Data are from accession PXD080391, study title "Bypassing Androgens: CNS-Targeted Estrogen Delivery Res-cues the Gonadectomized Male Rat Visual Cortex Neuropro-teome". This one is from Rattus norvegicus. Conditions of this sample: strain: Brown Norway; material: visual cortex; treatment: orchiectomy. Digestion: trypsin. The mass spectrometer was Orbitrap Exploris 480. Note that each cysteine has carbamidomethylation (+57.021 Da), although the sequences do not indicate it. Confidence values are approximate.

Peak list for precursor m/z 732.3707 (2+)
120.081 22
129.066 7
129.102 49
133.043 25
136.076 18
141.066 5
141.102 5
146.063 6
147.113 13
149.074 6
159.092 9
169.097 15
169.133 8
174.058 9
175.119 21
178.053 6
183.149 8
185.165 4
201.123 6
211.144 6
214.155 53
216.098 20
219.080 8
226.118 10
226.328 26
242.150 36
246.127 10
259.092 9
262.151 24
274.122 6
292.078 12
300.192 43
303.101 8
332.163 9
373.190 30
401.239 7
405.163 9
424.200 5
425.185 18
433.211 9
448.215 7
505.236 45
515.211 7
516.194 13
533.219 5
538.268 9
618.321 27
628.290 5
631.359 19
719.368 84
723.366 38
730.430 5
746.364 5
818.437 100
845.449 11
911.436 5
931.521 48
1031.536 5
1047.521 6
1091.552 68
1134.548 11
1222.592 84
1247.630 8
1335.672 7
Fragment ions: 175.12 = y1 +R, 262.15 = y2 +S, 448.22 = y4 +GE, 505.24 = y5 +G, 618.32 = y6 +L, 719.37 = y7 +T, 818.44 = y8 +V, 931.52 = y9 +I, 1091.55 = y10 +C, 1222.59 = y11 +M, 1335.67 = y12 +L, 242.15 = b2 +QL, 373.19 = b3 +M, 533.22 = b4 +C, 515.21 = b4-H2O, 516.19 = b4-NH3, 628.29 = b5-H2O, 214.16 = a2, 723.37 = p-H2O(2+), 201.12 = VT internal, 246.13 = CI-CO internal, 274.12 = CI internal, 292.08 = MC internal, 405.16 = LMC internal, 133.04 = C(cam) immonium
Rank 1: QLMCIVTLGGESR (prob. 0.99)
Precursor error: -0.3 ppm; Intensity explained: 63%; Bond coverage: 11 of 12; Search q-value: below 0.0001; Source protein: Intercellular adhesion molecule 5 (Icam5, D4A435); Position in protein: 299-311